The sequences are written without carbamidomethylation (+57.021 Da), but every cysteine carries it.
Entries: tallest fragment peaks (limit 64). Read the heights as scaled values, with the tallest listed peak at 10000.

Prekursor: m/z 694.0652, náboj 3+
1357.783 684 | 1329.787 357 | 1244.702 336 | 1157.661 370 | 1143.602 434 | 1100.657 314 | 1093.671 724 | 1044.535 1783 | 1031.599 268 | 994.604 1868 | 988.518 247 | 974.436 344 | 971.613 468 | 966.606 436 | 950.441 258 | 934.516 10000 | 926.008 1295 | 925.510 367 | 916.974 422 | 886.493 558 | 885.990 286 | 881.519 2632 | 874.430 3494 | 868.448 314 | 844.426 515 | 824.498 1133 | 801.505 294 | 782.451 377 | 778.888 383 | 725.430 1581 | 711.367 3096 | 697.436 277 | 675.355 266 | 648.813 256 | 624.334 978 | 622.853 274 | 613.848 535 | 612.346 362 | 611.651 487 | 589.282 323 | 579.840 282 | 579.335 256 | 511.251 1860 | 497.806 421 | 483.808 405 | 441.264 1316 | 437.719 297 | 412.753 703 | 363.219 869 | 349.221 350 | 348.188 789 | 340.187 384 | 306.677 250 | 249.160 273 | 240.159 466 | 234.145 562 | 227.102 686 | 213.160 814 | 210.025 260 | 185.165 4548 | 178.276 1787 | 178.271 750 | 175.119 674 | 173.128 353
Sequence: VIPGTRVTIVGIYSIYNSK [98%]
Molecular formula: C96H158N24O27
Theoretical neutral mass: 2079.1728 Da
Share of listed intensity explained: 59%
Source protein: Minichromosome maintenance protein 5 (MCM5, P29496)
Species: Saccharomyces cerevisiae
Neutral mass: 2079.174 Da
Residues whose order the peaks leave open: V1-I2, G4-T8, S18-K19
Peaks accounted for:
* 234.145 = y_2
* 348.188 = y_3
* 511.251 = y_4
* 624.334 = y_5
* 711.367 = y_6
* 874.430 = y_7
* 437.719 = y_7 2+
* 1044.535 = y_9
* 1143.602 = y_10
* 885.990 = y_16 2+
* 934.516 = y_17 2+
* 213.160 = b_2
* 824.498 = b_8
* 412.753 = b_8 2+
* 1093.671 = b_11
* 925.510 = y_17-H2O 2+
* 926.008 = y_17-NH3 2+
* 349.221 = b_4-H2O
* 185.165 = a_2
* 612.346 = int PGTRVT
* 886.493 = y_16 2+ 13C

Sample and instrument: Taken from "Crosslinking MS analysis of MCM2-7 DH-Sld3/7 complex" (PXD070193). The sample was sourced from Saccharomyces cerevisiae. Crosslinking mass spectrometry was used to check the 3D organisation of the phosphorylated MCM2-7 double hexamer bound to Sld3-Sld7, especially the flexible Sld3/7 regions, in support of cryo-EM models. A single BS3-crosslinked preparation was digested and fractionated by size exclusion chromatography, and each fraction was analysed by LC-MS/MS, with some fractions injected twice. The sample: run type: fraction series; material: purified MCM2-7 double hexamer-Sld3/Sld7 protein complex; treatment: BS3 crosslinking; dose: 5 mM BS3; extract: tryptic peptides, size exclusion enriched crosslinked peptides; fraction: SEC fraction 9. Protein cleavage by trypsin. MS used: Orbitrap Fusion Lumos.